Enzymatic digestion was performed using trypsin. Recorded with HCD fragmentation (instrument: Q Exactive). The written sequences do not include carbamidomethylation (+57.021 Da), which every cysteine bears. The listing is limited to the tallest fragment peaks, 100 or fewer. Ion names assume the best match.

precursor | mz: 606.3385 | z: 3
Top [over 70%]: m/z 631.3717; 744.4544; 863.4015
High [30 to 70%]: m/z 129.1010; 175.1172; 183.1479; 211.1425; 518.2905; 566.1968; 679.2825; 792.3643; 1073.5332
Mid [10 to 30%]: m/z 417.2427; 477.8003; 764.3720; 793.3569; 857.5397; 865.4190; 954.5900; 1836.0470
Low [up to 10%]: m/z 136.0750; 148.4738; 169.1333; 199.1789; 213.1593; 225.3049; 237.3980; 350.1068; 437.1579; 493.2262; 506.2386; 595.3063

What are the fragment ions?
175.1172 is y1, 417.2427 is y3, 518.2905 is y4, 631.3717 is y5, 744.4544 is y6, 857.5397 is y7, 954.5900 is y8, 477.8003 is y8++, 437.1579 is b4, 566.1968 is b5, 679.2825 is b6, 792.3643 is b7, 863.4015 is b8, 1073.5332 is b10, 764.3720 is a7, 183.1479 is PI-CO internal, 211.1425 is PI internal

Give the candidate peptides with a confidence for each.
[-17.0265]-QGMHELLAPIILTLER 0.99

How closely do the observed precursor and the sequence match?
Calculated m/z 606.3378 implies an error of +1.1 ppm.

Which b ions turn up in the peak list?
b4, b5, b6, b7, b8 and b10.

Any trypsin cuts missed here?
Missed sites: 0.